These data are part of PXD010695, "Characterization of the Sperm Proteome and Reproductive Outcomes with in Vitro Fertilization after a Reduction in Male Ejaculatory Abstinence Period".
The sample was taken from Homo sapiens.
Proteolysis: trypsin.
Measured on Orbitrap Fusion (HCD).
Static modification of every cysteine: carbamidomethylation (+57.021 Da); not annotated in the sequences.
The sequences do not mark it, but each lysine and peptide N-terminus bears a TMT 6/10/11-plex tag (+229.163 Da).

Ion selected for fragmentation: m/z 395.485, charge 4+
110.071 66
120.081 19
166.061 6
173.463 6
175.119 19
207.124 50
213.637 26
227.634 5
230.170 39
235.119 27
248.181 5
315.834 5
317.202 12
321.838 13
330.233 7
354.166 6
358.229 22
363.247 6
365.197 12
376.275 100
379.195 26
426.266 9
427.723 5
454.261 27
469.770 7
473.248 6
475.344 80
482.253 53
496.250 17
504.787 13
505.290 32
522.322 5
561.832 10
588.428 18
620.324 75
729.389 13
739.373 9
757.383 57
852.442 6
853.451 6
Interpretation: QFDHPHIVK (prob. 99%)
Theoretical neutral mass: 1577.9084 Da
Matched intensity: 69%
Cleavages seen: 7 of 8
Species: Homo sapiens
Precursor neutral mass: 1577.911 Da
Order taken from the database: F2-D3
Peak identities: 376.275 is y1 | 475.344 is y2 | 620.324 is b3 | 110.071 is Imm-H | 757.383 is b4 | 207.124 is internal HP-CO | 230.170 is intact tag | 235.119 is internal HP | 379.195 is b4 2+ | 358.229 is b1 | 120.081 is Imm-F | 588.428 is y3 | 496.250 is b6 2+ | 729.389 is a4 | 739.373 is b4-H2O | 330.233 is a1 | 363.247 is y4 2+ | 427.723 is b5 2+